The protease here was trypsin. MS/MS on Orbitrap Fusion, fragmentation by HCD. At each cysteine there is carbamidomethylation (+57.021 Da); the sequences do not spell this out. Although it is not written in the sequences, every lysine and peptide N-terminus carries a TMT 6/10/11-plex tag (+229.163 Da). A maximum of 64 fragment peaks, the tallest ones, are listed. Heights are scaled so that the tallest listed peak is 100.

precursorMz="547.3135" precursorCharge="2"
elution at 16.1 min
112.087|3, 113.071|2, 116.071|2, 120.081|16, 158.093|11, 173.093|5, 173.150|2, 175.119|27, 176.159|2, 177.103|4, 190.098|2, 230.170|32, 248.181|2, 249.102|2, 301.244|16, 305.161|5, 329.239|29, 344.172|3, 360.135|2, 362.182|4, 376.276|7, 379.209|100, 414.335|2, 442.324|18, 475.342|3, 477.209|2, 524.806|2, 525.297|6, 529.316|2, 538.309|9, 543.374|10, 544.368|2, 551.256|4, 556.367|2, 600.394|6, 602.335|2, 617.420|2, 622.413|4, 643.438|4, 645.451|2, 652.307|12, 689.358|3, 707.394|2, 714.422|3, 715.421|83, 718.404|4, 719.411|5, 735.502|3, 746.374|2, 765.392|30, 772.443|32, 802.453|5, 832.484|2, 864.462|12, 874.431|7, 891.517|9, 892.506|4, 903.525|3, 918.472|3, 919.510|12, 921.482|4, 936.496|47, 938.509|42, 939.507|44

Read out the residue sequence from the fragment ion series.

The neutral mass of the precursor (m/z 547.3135, 2+) is 1092.612 Da.

y series read C-terminus first; origin at water plus a proton (19.018):
y1 175.119: +156.101 = R
y3 379.209: +204.090 = a gap that may be F + G (this step gives no order)
y5 551.256: +172.047 = a gap that may be D + G (this step gives no order)
y6 652.307: +101.051 = T
y7 765.392: +113.085 = L/I
Delta mass, final y ion to intact peptide (MH+): 328.23 = V with the terminal +229.16

b ladder (N-terminus first), start = proton (1.007):
b1 329.239: +328.232 = V with the terminal +229.16
b2 442.324: +113.085 = L/I
b3 543.374: +101.050 = T
b4 600.394: +57.020 = G
b5 715.421: +115.027 = D
b6 772.443: +57.022 = G
b7 919.510: +147.067 = F
Whole peptide (MH+, less water) minus the last b ion: 156.10 = R

The matched sequence, VITGDGFR, has a theoretical mass of 1092.613 Da. The steps do not tell L from I, so the letters chosen there are not shown by the ladders.

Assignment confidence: 99%
Fragment annotation:
175.119 → y1
379.209 → y3
551.256 → y5
652.307 → y6
765.392 → y7
329.239 → b1
442.324 → b2
543.374 → b3
600.394 → b4
715.421 → b5
772.443 → b6
919.510 → b7
158.093 → y1-NH3
305.161 → y2-NH3
362.182 → y3-NH3
477.209 → y4-NH3
301.244 → a1
891.517 → a7
538.309 → precursor-H2O^2
112.087 → immonium R-NH3
120.081 → immonium F
230.170 → intact tag